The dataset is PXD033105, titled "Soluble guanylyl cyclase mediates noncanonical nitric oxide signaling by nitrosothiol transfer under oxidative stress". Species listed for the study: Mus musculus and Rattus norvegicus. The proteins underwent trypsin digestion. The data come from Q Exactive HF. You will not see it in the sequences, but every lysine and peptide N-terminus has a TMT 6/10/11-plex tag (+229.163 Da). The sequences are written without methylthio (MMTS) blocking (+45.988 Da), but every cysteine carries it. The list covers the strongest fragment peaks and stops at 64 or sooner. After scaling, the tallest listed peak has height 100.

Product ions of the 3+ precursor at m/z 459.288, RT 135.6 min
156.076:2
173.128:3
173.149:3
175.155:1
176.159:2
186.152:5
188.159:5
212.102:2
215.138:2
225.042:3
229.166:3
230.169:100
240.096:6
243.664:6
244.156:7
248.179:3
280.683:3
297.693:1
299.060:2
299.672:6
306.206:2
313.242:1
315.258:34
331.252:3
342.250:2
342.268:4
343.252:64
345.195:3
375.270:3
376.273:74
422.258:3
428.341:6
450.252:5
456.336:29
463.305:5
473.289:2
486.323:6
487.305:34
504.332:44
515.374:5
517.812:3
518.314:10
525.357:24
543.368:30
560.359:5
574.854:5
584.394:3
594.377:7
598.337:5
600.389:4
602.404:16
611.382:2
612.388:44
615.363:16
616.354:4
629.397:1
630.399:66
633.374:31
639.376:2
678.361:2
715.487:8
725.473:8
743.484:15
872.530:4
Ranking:
- IISSIEQK	almost certain
Mods: only the fixed ones
Formula: C56[13C]8H112N12[15N]2O18
Intensity explained: 82%
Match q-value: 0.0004
Precursor neutral mass: 1374.842 Da
Order not shown by the fragments: none
Peak assignments: intact tag at 230.169, y2-NH3(2+) at 244.156, a1 at 315.258, b1 at 343.252, y1 at 376.273, a2 at 428.341, b2 at 456.336, y2-H2O at 486.323, y2-NH3 at 487.305, y2 at 504.332, a3 at 515.374, b3-H2O at 525.357, b3 at 543.368, a4 at 602.404, b4-H2O at 612.388, y3-H2O at 615.363, b4 at 630.399, y3 at 633.374, a5 at 715.487, b5-H2O at 725.473, b5 at 743.484, b6 at 872.530